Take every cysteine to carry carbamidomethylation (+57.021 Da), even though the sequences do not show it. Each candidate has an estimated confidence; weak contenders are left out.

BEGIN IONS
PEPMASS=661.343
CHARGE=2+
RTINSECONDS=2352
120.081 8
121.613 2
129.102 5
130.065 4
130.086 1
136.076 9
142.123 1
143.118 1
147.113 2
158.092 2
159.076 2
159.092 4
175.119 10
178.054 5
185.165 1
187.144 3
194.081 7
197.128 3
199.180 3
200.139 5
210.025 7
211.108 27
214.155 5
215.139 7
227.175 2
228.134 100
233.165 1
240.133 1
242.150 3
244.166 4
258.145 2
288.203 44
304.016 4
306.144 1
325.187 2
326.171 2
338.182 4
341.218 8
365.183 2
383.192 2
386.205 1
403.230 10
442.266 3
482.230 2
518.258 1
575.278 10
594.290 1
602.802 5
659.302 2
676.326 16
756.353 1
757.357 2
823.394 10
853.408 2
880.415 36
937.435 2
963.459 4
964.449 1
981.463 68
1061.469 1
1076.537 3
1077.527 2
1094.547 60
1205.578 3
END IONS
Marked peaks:
| m/z | ion |
|---|---|
| 175.119 | y1 |
| 288.203 | y2 |
| 403.230 | y3 |
| 518.258 | y4 |
| 575.278 | y5 |
| 676.326 | y6 |
| 823.394 | y7 |
| 880.415 | y8 |
| 981.463 | y9 |
| 1094.547 | y10 |
| 228.134 | b2 |
| 341.218 | b3 |
| 442.266 | b4 |
| 158.092 | y1-NH3 |
| 386.205 | y3-NH3 |
| 659.302 | y6-NH3 |
| 963.459 | y9-H2O |
| 482.230 | y9-H2O²⁺ |
| 1076.537 | y10-H2O |
| 1077.527 | y10-NH3 |
| 1205.578 | y11-NH3 |
| 602.802 | y11-H2O²⁺ |
| 211.108 | b2-NH3 |
| 200.139 | a2 |
| 159.076 | internal TG |
| 187.144 | internal IT-CO |
| 197.128 | internal IT-H2O |
| 214.155 | internal QI-CO |
| 215.139 | internal IT |
| 242.150 | internal QI |
| 306.144 | internal TGF |
| 120.081 | imm. F |
Sequence: VQITGFTGDDLR - 99%
Elemental formula: C57H92N16O20
Share of listed intensity explained: 84%
Cleavages seen: 10 of 11
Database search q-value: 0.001
Taxon: Homo sapiens
Neutral mass: 1320.671 Da
Specificity: one end was not made by the enzyme
Order taken from the database: V1-Q2

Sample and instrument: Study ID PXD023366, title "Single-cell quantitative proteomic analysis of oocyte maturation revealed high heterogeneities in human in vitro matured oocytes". Biological source: Homo sapiens. Recorded for this sample: material: oocyte (single cell); time: metaphase II; treatment: in vitro maturation. Digest: trypsin. Spectra were recorded on Q Exactive HF using HCD fragmentation.